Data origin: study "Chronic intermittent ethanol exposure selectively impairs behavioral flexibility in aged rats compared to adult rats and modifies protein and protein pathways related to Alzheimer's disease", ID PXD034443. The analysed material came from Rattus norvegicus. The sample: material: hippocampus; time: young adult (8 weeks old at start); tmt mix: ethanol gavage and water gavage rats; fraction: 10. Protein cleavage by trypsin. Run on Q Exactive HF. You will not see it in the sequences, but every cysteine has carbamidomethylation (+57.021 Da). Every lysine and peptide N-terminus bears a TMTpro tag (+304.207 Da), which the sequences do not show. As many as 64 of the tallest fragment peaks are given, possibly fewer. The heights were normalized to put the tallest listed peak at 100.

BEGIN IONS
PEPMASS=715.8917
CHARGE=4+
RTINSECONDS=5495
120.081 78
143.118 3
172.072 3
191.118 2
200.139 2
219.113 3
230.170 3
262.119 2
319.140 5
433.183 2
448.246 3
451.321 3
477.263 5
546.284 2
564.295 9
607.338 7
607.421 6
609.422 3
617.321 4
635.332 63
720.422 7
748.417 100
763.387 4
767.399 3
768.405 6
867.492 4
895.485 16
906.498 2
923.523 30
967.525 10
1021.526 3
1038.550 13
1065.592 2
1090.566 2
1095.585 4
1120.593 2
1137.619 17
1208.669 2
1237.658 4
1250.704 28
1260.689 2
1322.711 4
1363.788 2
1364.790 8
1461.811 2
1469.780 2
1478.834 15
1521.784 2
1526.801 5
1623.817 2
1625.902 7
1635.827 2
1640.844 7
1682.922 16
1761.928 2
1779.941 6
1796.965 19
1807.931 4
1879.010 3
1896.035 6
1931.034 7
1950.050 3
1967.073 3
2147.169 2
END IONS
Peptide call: GDSALFAVNGFNILVDGGSDRK [99%]
Mods: only the fixed ones
Calculated monoisotopic mass: 2859.5376 Da
Mass error: +0.0 ppm
Explained intensity: 70%
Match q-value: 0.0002
Identified fragments: 120.081 [Imm-F]; 172.072 [int NG]; 191.118 [int FA-CO]; 219.113 [int FA]; 262.119 [int FN]; 319.140 [int NGF]; 433.183 [int NGFN]; 451.321 [y(1)]; 477.263 [b(2)]; 546.284 [b(3)-H2O]; 564.295 [b(3)]; 607.338 [a(4)]; 607.421 [y(2)]; 617.321 [b(4)-H2O]; 635.332 [b(4)]; 720.422 [a(5)]; 748.417 [b(5)]; 867.492 [a(6)]; 895.485 [b(6)]; 906.498 [y(6)-NH3]; 923.523 [y(6)]; 1021.526 [y(7)-NH3]; 1038.550 [y(7)]; 1065.592 [b(8)]; 1120.593 [y(8)-NH3]; 1137.619 [y(8)]; 1250.704 [y(9)]; 1363.788 [y(10)]